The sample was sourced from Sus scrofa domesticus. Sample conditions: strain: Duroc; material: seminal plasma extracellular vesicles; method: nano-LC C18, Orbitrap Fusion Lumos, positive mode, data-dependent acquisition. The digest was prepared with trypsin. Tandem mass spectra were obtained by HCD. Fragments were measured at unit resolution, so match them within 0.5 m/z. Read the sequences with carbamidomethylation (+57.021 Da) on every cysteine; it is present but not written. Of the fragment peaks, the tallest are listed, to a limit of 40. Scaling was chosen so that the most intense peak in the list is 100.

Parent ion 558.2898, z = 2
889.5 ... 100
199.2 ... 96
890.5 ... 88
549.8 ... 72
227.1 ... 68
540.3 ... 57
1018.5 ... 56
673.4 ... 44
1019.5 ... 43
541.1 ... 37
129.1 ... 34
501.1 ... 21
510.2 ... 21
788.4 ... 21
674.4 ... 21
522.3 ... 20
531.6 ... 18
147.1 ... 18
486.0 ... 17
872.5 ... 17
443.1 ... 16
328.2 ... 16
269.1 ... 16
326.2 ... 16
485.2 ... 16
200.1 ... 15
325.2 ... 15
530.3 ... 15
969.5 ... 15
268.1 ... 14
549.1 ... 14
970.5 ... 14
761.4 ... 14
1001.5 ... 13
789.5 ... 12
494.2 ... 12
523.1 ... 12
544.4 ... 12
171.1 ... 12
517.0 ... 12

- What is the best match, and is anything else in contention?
  PETDERLQK, 99%

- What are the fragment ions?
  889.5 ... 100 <y7+>
199.2 ... 96 <a2+>
890.5 ... 88 <n/a>
549.8 ... 72 <n/a>
227.1 ... 68 <b2+>
540.3 ... 57 <n/a>
1018.5 ... 56 <y8+>
673.4 ... 44 <y5+>
1019.5 ... 43 <y8+ isotope>
541.1 ... 37 <n/a>
129.1 ... 34 <y1-H2O+>
501.1 ... 21 <n/a>
510.2 ... 21 <n/a>
788.4 ... 21 <y6+>
674.4 ... 21 <y5+ isotope>
522.3 ... 20 <n/a>
531.6 ... 18 <n/a>
147.1 ... 18 <y1+>
486.0 ... 17 <n/a>
872.5 ... 17 <y7-NH3+>
443.1 ... 16 <b4+>
328.2 ... 16 <b3+>
269.1 ... 16 <n/a>
326.2 ... 16 <n/a>
485.2 ... 16 <b8++>
200.1 ... 15 <n/a>
325.2 ... 15 <n/a>
530.3 ... 15 <n/a>
969.5 ... 15 <b8+>
268.1 ... 14 <n/a>
549.1 ... 14 <precursor-H2O++>
970.5 ... 14 <n/a>
761.4 ... 14 <n/a>
1001.5 ... 13 <y8-NH3+>
789.5 ... 12 <y6+ isotope>
494.2 ... 12 <n/a>
523.1 ... 12 <n/a>
544.4 ... 12 <y4+>
171.1 ... 12 <n/a>
517.0 ... 12 <n/a>

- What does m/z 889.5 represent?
  m/z 889.5 is y7+: the last 7 residues (TDERLQK), charge 1+.